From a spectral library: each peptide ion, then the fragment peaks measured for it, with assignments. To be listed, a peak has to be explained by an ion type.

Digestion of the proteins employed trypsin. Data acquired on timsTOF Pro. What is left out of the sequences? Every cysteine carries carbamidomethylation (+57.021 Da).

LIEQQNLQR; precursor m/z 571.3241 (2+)
303.177  5 y2
416.267  5 y3
499.256  5 internal-IEQQ
530.307  20 y4
641.339  12 y5-NH3
658.366  37 y5
786.425  57 y6
898.439  13 y7-NH3
915.468  100 y7
1011.521  5 y8-NH3
1028.557  8 y8
Certainty: almost certain

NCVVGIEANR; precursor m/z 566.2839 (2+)
275.084  11 b2
343.177  2 y3-NH3
356.146  3 b3-H2O
357.121  2 b3-NH3
360.198  4 y3
374.151  20 b3
472.217  4 y4-NH3
489.246  12 y4
602.329  11 y5
641.335  3 y6-H2O
659.351  94 y6
740.404  3 y7-H2O
758.418  100 y7
857.487  60 y8
1017.523  4 y9
Certainty: almost certain

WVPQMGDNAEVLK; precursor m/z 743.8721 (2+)
226.121  1 internal-PQ
258.163  7 a2
260.199  7 y2
286.159  3 b2
488.299  1 y4
552.775  1 y10++
592.788  6 y11-NH3++
650.831  2 y12++
845.440  10 y8
976.479  9 y9
1201.590  100 y11
Certainty: almost certain